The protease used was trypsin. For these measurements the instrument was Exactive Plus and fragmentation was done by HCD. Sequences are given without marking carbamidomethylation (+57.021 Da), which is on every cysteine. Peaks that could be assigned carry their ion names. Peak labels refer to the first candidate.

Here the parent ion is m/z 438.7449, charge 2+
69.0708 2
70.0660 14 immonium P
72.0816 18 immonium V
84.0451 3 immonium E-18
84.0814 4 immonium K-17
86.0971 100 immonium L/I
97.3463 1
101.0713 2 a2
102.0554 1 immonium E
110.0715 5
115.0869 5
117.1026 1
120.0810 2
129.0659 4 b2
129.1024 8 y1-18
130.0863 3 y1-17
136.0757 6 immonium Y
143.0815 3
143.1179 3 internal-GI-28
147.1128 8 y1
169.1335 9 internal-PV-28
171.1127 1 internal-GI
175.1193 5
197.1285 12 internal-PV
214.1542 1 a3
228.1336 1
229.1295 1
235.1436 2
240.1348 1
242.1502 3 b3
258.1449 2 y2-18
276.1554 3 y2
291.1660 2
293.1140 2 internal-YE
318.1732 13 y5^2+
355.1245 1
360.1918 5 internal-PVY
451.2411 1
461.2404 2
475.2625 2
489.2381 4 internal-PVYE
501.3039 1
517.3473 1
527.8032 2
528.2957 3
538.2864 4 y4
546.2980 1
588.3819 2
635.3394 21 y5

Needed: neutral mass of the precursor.
875.475 Da, calculated as (m/z − 1.00728) × 2.

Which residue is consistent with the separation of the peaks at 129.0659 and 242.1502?
The match is leucine or isoleucine (L/I): gap 113.0843, residue mass 113.0841.

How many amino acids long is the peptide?
It has 8 residues.

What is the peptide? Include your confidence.
AGIPVYEK
Confidence in the match: 99%

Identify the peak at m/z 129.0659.
m/z 129.0659: b2, the first 2 residues (AG), charge 1+.

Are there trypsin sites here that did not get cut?
The peptide contains none.

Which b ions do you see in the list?
b2 and b3.